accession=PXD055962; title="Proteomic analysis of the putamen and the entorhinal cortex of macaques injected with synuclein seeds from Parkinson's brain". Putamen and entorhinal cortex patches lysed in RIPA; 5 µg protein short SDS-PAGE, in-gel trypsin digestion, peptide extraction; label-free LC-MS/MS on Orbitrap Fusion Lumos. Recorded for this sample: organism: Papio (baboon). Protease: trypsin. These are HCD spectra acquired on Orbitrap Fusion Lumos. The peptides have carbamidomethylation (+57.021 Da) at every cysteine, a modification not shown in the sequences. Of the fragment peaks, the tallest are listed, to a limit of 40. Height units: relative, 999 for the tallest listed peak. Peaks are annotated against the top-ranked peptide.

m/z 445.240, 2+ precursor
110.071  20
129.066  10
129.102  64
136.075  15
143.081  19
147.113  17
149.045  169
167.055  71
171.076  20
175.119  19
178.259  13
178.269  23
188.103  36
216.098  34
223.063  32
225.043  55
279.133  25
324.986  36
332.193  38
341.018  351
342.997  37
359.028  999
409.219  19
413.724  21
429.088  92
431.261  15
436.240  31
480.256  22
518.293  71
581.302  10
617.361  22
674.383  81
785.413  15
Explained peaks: 147.113 y_1 +K, 332.193 y_3 +GQ, 431.261 y_4 +V, 518.293 y_5 +S, 617.361 y_6 +V, 674.383 y_7 +G, 216.098 b_2 +NT, 129.102 y_1-18, 188.103 a_2, 436.240 precursor-18^2
Proposed peptide: NTGVSVGQK (90%)
Modifications: none; Formula: C36H64N12O14; Explained intensity: 16%; Cleavages seen: 6 of 8; Protein: Opioid binding protein/cell adhesion molecule like (OPCML, A0A8I5NR74); Precursor neutral mass: 888.465 Da; Residues the ladder does not order: N1-T2, G7-Q8